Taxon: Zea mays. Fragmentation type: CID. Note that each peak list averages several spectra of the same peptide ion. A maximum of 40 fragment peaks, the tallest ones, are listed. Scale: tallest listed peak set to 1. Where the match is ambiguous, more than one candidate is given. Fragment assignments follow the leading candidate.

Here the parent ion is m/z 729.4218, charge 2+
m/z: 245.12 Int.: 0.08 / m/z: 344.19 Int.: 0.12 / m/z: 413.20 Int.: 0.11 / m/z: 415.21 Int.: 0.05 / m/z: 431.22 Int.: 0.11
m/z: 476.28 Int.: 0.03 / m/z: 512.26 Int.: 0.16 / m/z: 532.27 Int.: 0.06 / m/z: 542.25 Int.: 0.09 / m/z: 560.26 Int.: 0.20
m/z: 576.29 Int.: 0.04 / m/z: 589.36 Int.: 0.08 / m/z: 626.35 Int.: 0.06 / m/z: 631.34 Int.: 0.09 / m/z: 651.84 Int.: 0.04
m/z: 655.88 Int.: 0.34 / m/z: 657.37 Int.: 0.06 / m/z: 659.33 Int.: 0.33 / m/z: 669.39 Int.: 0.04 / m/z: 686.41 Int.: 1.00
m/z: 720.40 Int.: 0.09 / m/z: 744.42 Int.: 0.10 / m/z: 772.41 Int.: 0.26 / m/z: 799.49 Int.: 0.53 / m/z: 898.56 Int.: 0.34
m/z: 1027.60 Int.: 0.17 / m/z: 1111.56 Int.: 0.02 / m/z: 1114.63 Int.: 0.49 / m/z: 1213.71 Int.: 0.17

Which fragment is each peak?
476.28 (y4), 589.36 (y5), 686.41 (y6), 799.49 (y7), 898.56 (y8), 1027.60 (y9), 1114.63 (y10), 1213.71 (y11), 655.88 (y12²⁺), 245.12 (b2), 344.19 (b3), 431.22 (b4), 560.26 (b5), 659.33 (b6), 772.41 (b7), 669.39 (y6-NH3), 542.25 (b5-H2O), 532.27 (a5), 631.34 (a6), 744.42 (a7), 720.40 (parent-H2O²⁺), 413.20 (internal PVSE), 415.21 (internal VSEV), 512.26 (internal PVSEV)

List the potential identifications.
1) FPVSEVIPLSTLR [99%]

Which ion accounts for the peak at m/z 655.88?
The signal at m/z 655.88 corresponds to y12²⁺, namely the last 12 residues (PVSEVIPLSTLR), charge 2+.

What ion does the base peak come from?
m/z 686.41 corresponds to y6, i.e. the last 6 residues (PLSTLR), charge 1+.

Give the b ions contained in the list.
b2, b3, b4, b5, b6 and b7.